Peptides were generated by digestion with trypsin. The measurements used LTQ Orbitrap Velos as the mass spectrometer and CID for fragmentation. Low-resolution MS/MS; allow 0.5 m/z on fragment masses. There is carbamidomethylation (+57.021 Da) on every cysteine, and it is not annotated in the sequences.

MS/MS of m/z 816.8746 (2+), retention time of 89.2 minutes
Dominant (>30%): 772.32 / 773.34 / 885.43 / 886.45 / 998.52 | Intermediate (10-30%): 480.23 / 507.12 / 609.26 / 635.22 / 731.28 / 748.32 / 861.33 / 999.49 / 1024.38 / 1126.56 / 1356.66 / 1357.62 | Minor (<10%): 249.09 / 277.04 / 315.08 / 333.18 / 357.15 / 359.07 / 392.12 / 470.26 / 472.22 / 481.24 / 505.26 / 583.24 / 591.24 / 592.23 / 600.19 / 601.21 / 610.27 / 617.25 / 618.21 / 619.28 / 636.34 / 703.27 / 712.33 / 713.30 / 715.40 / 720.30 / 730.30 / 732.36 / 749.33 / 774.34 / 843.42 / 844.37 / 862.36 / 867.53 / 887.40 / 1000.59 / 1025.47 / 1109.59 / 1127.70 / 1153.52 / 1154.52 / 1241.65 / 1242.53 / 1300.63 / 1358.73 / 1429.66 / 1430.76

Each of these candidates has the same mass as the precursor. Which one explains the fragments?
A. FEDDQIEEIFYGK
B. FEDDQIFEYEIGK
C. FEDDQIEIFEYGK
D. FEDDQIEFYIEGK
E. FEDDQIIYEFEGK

Choice E, FEDDQIIYEFEGK. Count the b and y ions that match: 11 for A, 13 for B, 11 for C, 15 for D and 19 for E.

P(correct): 0.99
Fragment matches: a2+ (249.09); b2+ (277.04); y3-H2O+ (315.08); y3+ (333.18); b3+ (392.12); y4+ (480.23); y4+ iso1 (481.24); b4+ (507.12); y5-H2O+ (591.24); y5+ (609.26); y5+ iso1 (610.27); b5-H2O+ (617.25); b5+ (635.22); b5+ iso1 (636.34); a6+ (720.30); b6-H2O+ (730.30); b6-NH3+ (731.28); b6-NH3+ iso1 (732.36); b6+ (748.32); b6+ iso1 (749.33); y6+ (772.32); y6+ iso1 (773.34); b7-H2O+ (843.42); b7-NH3+ (844.37); b7+ (861.33); b7+ iso1 (862.36); y7+ (885.43); y7+ iso1 (886.45); y8+ (998.52); y8+ iso1 (999.49); b8+ (1024.38); b8+ iso1 (1025.47); y9-NH3+ (1109.59); y9+ (1126.56); y9+ iso1 (1127.70); b9+ (1153.52); b9+ iso1 (1154.52); y10+ (1241.65); y10+ iso1 (1242.53); b10+ (1300.63); y11+ (1356.66); y11+ iso1 (1357.62); b11+ (1429.66); b11+ iso1 (1430.76)